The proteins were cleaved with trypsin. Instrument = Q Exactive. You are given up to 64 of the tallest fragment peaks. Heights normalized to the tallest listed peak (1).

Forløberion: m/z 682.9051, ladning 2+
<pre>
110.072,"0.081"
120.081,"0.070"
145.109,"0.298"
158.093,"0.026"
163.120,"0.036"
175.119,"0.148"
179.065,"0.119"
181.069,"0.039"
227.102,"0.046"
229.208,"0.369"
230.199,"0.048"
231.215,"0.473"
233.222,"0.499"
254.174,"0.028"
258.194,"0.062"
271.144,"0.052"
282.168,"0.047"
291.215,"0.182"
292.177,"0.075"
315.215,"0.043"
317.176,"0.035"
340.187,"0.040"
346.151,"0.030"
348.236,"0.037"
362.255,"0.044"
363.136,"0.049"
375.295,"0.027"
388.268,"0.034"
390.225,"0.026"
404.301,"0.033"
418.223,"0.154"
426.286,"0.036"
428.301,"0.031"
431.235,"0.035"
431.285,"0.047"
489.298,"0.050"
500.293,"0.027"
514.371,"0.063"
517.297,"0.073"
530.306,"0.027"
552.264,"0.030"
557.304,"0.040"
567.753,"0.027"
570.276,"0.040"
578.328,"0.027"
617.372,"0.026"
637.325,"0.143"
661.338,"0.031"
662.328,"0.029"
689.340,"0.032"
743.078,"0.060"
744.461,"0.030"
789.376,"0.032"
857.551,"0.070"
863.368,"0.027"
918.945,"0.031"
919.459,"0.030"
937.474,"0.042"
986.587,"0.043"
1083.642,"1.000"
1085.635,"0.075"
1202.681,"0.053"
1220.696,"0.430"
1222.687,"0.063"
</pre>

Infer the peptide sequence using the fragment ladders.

For precursor m/z 682.9051 and charge 2+: neutral mass 1363.796 Da.

Start at 19.018 (water plus a proton) and follow the y series from the C-terminus:
y1 175.119: +156.101 = R
y(n) 514.371: +339.252 = an open gap
y(n) 744.461: +230.090 = possibly E + T, or M + V
y(n) 857.551: +113.090 = L/I
y(n) 986.587: +129.036 = E
y(n) 1083.642: +97.055 = P
Delta (MH+ - last y): 281.16 = H with the terminal +144.10

Reading, N- to C-terminus: [iTRAQ4plex]-HPEL[gap 230.090][gap 339.252]R (unresolved stretches are given as masses). L is written for L/I.

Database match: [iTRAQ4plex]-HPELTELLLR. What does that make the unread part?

The gap of 230.090 is TE, calculated 230.090.
The gap of 339.252 is LLL, calculated 339.252.
The peptide's calculated mass is 1363.795 Da.

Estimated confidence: 99%
Peak annotations: y1 (175.119) | y4 (514.371) | y6 (744.461) | y7 (857.551) | y8 (986.587) | y9 (1083.642) | b1 (282.168) | y1-NH3 (158.093) | b8-H2O++ (530.306) | a1 (254.174) | internal PEL (340.187) | internal PELTE (570.276) | H immonium (110.072) | intact tag (145.109)